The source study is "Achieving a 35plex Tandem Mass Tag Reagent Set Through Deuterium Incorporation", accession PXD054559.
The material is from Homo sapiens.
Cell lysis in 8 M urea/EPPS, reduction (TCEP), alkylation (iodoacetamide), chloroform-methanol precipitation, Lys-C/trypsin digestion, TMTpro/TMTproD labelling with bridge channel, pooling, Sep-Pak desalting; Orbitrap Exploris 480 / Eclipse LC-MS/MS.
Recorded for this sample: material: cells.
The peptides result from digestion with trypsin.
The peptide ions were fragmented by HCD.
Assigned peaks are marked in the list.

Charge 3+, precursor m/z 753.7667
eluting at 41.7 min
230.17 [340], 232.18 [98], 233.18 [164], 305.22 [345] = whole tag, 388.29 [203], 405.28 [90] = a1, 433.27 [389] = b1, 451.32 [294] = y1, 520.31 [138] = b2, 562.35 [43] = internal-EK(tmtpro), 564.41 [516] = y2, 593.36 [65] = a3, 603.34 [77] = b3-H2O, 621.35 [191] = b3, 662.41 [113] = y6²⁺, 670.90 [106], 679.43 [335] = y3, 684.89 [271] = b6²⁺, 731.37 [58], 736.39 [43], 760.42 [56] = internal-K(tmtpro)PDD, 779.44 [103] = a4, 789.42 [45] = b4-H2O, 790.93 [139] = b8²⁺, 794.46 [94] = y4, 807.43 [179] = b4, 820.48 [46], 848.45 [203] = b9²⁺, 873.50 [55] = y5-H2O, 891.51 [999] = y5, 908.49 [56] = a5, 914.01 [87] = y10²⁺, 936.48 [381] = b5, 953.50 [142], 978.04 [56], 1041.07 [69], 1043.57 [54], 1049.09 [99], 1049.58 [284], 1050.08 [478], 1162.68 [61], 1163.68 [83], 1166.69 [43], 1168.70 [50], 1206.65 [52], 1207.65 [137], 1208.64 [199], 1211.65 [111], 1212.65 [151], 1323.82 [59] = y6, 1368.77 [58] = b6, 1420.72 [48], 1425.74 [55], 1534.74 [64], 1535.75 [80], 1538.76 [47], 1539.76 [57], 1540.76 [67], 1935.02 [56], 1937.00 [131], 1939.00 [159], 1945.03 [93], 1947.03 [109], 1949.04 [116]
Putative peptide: (tmtpro)-QSTWEK(tmtpro)PDDLK(tmtpro)
Confidence: confident, 99%
Modified residues: a TMTpro tag on the N-terminus, a TMTpro tag on K6 and a TMTpro tag on K11; Matched intensity: 56%; Bond coverage: 10 of 10; Precursor neutral mass: 2258.278 Da; Residues whose order the peaks leave open: none